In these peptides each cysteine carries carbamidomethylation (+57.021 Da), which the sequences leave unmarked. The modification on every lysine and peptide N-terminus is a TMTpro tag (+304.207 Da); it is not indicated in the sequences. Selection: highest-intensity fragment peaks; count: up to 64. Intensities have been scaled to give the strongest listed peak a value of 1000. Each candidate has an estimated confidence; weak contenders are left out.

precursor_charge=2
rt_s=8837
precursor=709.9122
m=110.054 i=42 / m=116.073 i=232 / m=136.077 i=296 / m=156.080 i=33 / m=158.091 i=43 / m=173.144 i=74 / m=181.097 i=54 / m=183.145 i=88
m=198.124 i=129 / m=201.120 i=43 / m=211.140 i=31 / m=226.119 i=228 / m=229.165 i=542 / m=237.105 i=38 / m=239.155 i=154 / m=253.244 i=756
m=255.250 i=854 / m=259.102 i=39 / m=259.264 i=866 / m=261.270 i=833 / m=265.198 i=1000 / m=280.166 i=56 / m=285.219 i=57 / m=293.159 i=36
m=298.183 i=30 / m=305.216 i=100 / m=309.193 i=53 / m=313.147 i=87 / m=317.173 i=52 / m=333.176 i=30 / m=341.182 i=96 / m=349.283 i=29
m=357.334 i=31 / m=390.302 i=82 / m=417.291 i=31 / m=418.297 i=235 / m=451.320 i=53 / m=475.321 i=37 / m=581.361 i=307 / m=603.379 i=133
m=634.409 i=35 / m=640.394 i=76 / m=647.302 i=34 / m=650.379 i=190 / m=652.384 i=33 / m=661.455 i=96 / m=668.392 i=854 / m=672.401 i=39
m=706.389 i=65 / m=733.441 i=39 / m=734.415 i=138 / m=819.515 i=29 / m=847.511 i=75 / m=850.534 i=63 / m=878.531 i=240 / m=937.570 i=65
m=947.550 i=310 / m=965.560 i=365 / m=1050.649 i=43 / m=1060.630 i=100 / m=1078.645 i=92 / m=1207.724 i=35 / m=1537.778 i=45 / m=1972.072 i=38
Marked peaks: 341.182 [y3], 418.297 [b1], 581.361 [b2], 668.392 [b3], 878.531 [b5], 965.560 [b6], 1078.645 [b7], 226.119 [y2-H2O], 650.379 [b3-H2O], 947.550 [b6-H2O], 1060.630 [b7-H2O], 390.302 [a1], 640.394 [a3], 850.534 [a5], 937.570 [a6], 1050.649 [a7], 136.077 [immonium Y], 305.216 [intact tag]
Top candidate: IYSPLSLPQP
Certainty: firm
Molecular formula: C61[13C]7H108N12[15N]2O18 | Theoretical neutral mass: 1417.8142 Da | Error: -3.0 ppm | Share of listed intensity explained: 34% | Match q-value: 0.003 | From protein: ATP synthase F(0) complex subunit 8 (MT-ATP8, P14414) | Species: Cricetulus griseus | Residues whose order the peaks leave open: P4-L5, P8-P10

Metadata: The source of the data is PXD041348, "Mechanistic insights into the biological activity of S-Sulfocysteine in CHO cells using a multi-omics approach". The sample comes from Cricetulus griseus. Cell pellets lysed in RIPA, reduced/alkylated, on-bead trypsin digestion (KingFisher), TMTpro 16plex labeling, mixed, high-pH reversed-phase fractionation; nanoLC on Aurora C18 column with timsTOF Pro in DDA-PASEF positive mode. The digesting enzyme was trypsin. Recorded on timsTOF Pro.